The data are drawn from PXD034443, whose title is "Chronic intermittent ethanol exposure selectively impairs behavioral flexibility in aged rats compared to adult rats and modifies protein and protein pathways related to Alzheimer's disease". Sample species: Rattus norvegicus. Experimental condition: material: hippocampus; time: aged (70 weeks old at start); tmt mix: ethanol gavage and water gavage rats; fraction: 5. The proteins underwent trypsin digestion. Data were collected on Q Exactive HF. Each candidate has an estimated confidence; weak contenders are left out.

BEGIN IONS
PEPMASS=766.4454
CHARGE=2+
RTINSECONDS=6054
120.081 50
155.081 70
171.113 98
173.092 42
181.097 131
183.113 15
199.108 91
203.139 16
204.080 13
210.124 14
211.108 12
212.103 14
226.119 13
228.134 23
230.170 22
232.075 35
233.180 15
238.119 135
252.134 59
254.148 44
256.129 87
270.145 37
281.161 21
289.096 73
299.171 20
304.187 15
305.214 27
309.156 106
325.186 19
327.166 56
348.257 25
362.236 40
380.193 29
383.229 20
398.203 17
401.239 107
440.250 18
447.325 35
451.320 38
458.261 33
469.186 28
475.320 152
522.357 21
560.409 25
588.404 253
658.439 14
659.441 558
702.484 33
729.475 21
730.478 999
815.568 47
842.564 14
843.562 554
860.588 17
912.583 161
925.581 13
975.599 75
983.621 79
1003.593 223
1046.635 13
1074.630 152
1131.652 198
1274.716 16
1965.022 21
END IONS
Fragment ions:
- 203.139: y2
- 304.187: y3
- 401.239: y4
- 458.261: y5
- 362.236: b1
- 475.320: b2
- 588.404: b3
- 659.441: b4
- 730.478: b5
- 843.562: b6
- 1003.593: b7
- 1074.630: b8
- 1131.652: b9
- 383.229: y4-18
- 440.250: y5-18
- 447.325: a2
- 560.409: a3
- 702.484: a5
- 815.568: a6
- 975.599: a7
- 1046.635: a8
- 155.081: internal-GP
- 171.113: internal-PT-28
- 173.092: internal-TA
- 181.097: internal-PT-18
- 199.108: internal-PT
- 204.080: internal-C[+57.0215]A-28
- 226.119: internal-AGP
- 232.075: internal-C[+57.0215]A
- 238.119: internal-GPT-18
- 252.134: internal-PTA-18
- 256.129: internal-GPT
- 270.145: internal-PTA
- 289.096: internal-C[+57.0215]AG
- 327.166: internal-AGPT
- 305.214: tag ion
Interpretation: [+304.2071]-GLIAAIC[+57.0215]AGPTAL [near certain]
Modified residues: a TMTpro tag on the N-terminus and carbamidomethylation on C7
Chemical formula: C62[13C]7H119N15[15N]2O19S
Theoretical neutral mass: 1530.8764 Da
Precursor error: -0.1 ppm
Intensity explained: 84%
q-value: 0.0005
Protein: Parkinson disease protein 7 homolog (Park7, O88767)
Taxon: Rattus norvegicus